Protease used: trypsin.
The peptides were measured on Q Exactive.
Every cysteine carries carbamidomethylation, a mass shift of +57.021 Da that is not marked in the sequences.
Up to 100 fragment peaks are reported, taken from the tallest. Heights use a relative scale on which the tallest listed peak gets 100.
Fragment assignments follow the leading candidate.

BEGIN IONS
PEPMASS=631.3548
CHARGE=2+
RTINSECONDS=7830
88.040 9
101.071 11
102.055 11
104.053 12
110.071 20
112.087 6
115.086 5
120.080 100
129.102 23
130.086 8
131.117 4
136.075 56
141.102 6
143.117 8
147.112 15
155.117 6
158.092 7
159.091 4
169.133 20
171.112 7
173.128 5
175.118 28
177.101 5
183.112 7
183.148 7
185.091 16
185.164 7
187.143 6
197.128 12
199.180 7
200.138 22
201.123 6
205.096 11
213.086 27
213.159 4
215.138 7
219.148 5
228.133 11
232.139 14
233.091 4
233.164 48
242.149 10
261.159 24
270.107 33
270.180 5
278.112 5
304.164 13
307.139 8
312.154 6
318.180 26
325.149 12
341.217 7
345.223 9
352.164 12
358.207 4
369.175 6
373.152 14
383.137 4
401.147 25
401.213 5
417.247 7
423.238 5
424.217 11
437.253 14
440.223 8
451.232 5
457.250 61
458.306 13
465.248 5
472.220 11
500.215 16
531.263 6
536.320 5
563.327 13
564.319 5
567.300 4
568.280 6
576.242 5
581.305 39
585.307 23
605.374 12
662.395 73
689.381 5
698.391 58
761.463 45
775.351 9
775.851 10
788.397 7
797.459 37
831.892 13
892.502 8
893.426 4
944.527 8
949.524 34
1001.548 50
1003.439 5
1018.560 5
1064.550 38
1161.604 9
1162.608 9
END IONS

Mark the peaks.
Q immonium (101.071), R-NH3 immonium (112.087), F immonium (120.080), y_1-NH3+ (158.092), y_1+ (175.118), y_2+ (232.139), a_2+ (233.164), b_2+ (261.159), int GFV (304.164), b_3+ (318.180), int VLQ (341.217), int FGF (352.164), int GFVL (417.247), a_4+ (437.253), y_5-NH3+ (440.223), int FGFV (451.232), y_5+ (457.250), b_4+ (465.248), a_5+ (536.320), b_5+ (564.319), y_6-NH3+ (568.280), y_6+ (585.307), y_7+ (698.391), y_8+ (797.459), y_9+ (944.527), y_10+ (1001.548)

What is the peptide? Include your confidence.
LFGFVLQPAGGR, probability 99%
Further peaks fit a co-eluting peptide: VPDGMVGFIIGR, 2+, precursor 630.84. Ions: b_2+ (197.128), b_3+ (312.154), y_3+ (345.223), b_4+ (369.175), y_4+ (458.306), b_5+ (500.215), y_5+ (605.374), y_6+ (662.395), y_7+ (761.463), y_8+ (892.502), y_9+ (949.524), y_10+ (1064.550), y_11+ (1161.604)